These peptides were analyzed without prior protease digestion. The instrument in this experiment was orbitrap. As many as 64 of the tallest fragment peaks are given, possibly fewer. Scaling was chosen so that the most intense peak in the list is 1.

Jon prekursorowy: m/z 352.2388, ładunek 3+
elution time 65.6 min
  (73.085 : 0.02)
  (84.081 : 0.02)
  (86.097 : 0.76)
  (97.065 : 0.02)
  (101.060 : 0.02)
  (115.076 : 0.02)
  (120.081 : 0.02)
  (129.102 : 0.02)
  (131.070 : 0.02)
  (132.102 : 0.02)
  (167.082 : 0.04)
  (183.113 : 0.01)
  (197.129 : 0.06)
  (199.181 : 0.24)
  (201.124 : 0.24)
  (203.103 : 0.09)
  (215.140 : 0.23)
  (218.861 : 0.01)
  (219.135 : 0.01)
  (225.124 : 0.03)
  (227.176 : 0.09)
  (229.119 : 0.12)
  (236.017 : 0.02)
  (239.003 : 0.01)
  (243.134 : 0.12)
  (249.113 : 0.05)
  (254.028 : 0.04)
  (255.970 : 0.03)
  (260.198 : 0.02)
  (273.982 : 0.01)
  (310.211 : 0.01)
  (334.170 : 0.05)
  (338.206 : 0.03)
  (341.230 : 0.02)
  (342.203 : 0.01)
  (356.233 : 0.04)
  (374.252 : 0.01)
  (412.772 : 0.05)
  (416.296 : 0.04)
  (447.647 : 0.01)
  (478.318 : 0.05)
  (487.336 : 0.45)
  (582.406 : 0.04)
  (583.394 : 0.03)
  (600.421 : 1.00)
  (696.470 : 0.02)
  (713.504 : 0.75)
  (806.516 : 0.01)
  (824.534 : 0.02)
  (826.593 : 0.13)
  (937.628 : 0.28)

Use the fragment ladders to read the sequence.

Converting the precursor at m/z 352.2388 (3+) to neutral mass gives 1053.695 Da.

The y-ion series, read from the C-terminus, with a start of 19.018 (water plus a proton):
y1 132.102: +113.084 = L/I
y2 260.198: +128.096 = K
y3 416.296: +156.098 = R
y4 487.336: +71.040 = A
y5 600.421: +113.085 = L/I
y6 713.504: +113.083 = L/I
y7 826.593: +113.089 = L/I
Difference between MH+ and the last y ion: 228.11 = tentatively D + L/I, or E + V, or M + P, order unknown

For the b series, read from the N-terminus and start from a proton (1.007):
b2 229.119: +228.112 = tentatively D + L/I, or E + V, or M + P, order unknown
b3 342.203: +113.084 = L/I

Putting the steps together: [228.112]LLLARKL. This is not a full sequence. L = Leu or Ile.

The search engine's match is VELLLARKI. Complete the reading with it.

- VE: calculated 228.111, observed 228.112
Its calculated mass is 1053.691 Da, and the precursor gives 1053.695.

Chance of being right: 99%
Annotated peaks: K-NH3 immonium = 84.081 | L/I immonium = 86.097 | y1 = 132.102 | int LL-CO = 199.181 | a2 = 201.124 | int EL-CO = 215.140 | int EL-H2O = 225.124 | int LL = 227.176 | b2 = 229.119 | int EL = 243.134 | y2 = 260.198 | int LAR = 341.230 | b3 = 342.203 | y3 = 416.296 | y8++ = 478.318 | y4 = 487.336 | y5-NH3 = 583.394 | y5 = 600.421 | y6 = 713.504 | y7 = 826.593 | y8-H2O = 937.628